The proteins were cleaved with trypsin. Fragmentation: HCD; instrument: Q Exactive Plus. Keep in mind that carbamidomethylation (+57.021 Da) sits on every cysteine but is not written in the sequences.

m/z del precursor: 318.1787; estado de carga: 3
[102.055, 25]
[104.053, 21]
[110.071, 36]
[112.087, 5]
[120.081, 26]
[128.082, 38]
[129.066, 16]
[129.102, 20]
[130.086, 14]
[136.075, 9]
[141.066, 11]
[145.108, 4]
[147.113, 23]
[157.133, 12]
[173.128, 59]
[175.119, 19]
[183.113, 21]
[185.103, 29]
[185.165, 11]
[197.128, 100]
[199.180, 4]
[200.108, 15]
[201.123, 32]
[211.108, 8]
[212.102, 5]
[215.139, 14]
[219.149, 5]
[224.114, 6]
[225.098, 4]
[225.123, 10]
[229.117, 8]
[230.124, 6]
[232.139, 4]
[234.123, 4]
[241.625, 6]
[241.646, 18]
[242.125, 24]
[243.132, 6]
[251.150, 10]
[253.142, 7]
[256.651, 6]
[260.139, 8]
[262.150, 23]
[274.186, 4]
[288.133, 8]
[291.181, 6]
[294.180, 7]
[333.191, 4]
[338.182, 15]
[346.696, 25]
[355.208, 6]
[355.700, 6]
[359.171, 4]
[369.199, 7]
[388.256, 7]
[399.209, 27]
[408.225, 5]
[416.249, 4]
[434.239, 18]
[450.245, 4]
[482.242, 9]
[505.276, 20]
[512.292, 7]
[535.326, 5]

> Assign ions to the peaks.
y1+ +R = 175.119, y2+ +G = 232.139, y3+ +H = 369.199, y3++ = 185.103, y4++ +I = 241.646, y5++ +V = 291.181, y6++ +E = 355.700, b2+ +EL = 243.132, y6-H2O++ = 346.696, b2-H2O+ = 225.123, a1+ = 102.055, a2+ = 215.139, immonium H = 110.071, immonium R-NH3 = 112.087

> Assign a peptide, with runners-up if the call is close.
  ELEVIHGR | 98%

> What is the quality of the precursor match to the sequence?
By calculation the m/z is 318.1785, which means an error of +0.5 ppm.

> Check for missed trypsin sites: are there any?
It has none.

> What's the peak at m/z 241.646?
At m/z 241.646 the ion is y4++, which denotes the last 4 residues (IHGR), charge 2+.